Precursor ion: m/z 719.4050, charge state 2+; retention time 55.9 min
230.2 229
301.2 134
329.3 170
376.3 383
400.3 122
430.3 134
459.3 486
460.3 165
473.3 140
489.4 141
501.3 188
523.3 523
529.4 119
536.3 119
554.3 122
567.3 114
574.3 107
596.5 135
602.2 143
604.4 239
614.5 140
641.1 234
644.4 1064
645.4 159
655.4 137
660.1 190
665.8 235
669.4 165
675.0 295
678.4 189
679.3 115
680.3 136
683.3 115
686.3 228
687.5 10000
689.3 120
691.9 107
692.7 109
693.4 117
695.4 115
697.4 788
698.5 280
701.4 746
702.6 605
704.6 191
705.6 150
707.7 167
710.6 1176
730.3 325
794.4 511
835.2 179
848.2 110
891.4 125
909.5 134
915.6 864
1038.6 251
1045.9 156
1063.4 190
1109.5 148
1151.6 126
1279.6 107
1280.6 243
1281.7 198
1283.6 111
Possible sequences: {"[+229.1629]-VTVN[+0.9840]GVDM[+15.9949]K[+229.1629]": "99%"}
Mods: a TMT 6/10/11-plex tag on the N-terminus, deamidation on N4, oxidation on M8 and a TMT 6/10/11-plex tag on K9
Formula: C56[13C]8H110N12[15N]2O20S
Calculated mass: 1436.7951 Da
Share of listed intensity explained: 21%
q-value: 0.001
Source protein: IgGFc-binding protein (FCGBP, Q9Y6R7)
Taxon: Homo sapiens
Neutral mass: 1436.795 Da
Explained peaks:
376.3 y1
523.3 y2
644.4 b4
645.4 b4 iso1
701.4 b5
710.6 parent-H2O(2+)
794.4 y5
915.6 b7

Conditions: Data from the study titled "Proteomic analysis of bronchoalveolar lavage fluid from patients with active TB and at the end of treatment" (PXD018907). Material from Homo sapiens was analysed. Sample conditions: material: bronchoalveolar lavage fluid supernatant; mixed groups: active TB pretreatment and end of treatment in one TMT set; extract: albumin and IgG depleted, C18 StageTip fractionated peptides; fraction: fraction 2. The peptides result from digestion with trypsin. Fragmentation by CID; spectra measured on Orbitrap Fusion Lumos. Fragment masses are of low resolution, good to about 0.5 m/z.